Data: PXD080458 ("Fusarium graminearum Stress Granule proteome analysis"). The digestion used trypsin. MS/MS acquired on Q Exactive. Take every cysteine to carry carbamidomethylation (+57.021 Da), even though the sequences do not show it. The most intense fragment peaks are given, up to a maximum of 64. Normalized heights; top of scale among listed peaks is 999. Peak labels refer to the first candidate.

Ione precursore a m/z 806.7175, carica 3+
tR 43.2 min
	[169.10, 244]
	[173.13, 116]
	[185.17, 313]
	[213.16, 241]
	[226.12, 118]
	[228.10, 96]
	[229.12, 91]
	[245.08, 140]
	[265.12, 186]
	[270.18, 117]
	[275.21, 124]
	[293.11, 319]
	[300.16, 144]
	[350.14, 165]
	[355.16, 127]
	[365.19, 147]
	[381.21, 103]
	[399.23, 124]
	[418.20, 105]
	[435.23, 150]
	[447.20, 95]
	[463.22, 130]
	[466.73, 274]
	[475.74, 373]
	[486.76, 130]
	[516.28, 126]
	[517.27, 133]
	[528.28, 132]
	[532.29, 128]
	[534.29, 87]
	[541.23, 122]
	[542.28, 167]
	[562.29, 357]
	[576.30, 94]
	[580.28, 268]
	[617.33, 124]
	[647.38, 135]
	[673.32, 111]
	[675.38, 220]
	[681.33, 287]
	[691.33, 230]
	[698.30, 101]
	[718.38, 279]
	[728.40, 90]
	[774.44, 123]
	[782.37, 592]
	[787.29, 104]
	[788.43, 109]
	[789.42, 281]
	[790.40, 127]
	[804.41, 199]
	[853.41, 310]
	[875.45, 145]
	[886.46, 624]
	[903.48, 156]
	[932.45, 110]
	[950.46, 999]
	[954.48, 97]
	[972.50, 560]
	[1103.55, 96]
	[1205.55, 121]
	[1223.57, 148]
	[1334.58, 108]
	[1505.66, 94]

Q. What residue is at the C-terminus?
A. K = lysine.

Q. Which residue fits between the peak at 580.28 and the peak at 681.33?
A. Taking the difference yields 101.05, in agreement with threonine (T), residue mass 101.05.

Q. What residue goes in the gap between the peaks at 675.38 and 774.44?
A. They sit 99.06 apart, and that matches valine (V) (residue mass 99.07).

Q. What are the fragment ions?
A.
365.19 → y3
580.28 → y5
681.33 → y6
782.37 → y7
853.41 → y8
950.46 → y9
475.74 → y9^2
1223.57 → y12
213.16 → b2
562.29 → b5
675.38 → b6
774.44 → b7
903.48 → b8
516.28 → y5-CH4SO
617.33 → y6-CH4SO
718.38 → y7-CH4SO
789.42 → y8-CH4SO
418.20 → y8-H2O^2
886.46 → y9-CH4SO
932.45 → y9-H2O
466.73 → y9-H2O^2
1205.55 → y12-H2O
1334.58 → y13-H2O
185.17 → a2
534.29 → a5
647.38 → a6
169.10 → PA internal
229.12 → VE internal
245.08 → ED internal
265.12 → YE-CO internal
270.18 → GLV internal
293.11 → YE internal
300.16 → EGL internal
350.14 → YEG internal
399.23 → EGLV internal
463.22 → LYEG internal

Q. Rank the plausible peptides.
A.
1) VLYEGLVEYEDGTPATTSQM(ox)AK 99%

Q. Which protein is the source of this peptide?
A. quinol--cytochrome-c reductase (FUG_LOCUS145488, A0A4E9DXK9, Gibberella zeae), residues 277 to 298.

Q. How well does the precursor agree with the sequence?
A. Using the theoretical m/z of 806.7176, one obtains an error of -0.1 ppm.